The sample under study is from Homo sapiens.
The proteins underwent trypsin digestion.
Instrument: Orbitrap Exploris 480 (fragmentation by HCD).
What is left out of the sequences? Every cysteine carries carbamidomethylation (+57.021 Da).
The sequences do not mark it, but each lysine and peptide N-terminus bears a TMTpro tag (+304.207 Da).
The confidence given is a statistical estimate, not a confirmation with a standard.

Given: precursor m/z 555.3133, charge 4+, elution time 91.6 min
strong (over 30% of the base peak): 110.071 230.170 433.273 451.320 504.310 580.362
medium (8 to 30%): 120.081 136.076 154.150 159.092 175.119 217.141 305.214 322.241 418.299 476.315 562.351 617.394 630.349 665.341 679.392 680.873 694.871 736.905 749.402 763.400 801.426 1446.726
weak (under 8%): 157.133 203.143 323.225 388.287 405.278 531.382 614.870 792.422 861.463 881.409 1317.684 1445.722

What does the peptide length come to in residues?
The peptide is 13 residues long.

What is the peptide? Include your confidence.
QAIEDELREHIEK, near certain, 99%

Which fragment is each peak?
mz,ion
110.07,imm(H)
305.21,whole tag
405.28,a_1
433.27,b_1
451.32,y_1
476.32,a_2
504.31,b_2
562.35,y_2-H2O
580.36,y_2
614.87,y_7++
617.39,b_3
630.35,b_8++
679.39,y_8++
694.87,b_9++
736.91,y_9++
763.40,b_10++
792.42,y_10-H2O++
801.43,y_10++
861.46,b_5

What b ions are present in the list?
b1, b2, b3, b5, b8, b9 and b10.

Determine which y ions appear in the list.
y1, y2, y7, y8, y9 and y10.

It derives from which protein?
E3 ubiquitin-protein ligase BRE1A (RNF20, Q5VTR2), residues 66 to 78.

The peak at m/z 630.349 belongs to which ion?
The peak at m/z 630.349 is b_8++: the first 8 residues (QAIEDELR), charge 2+.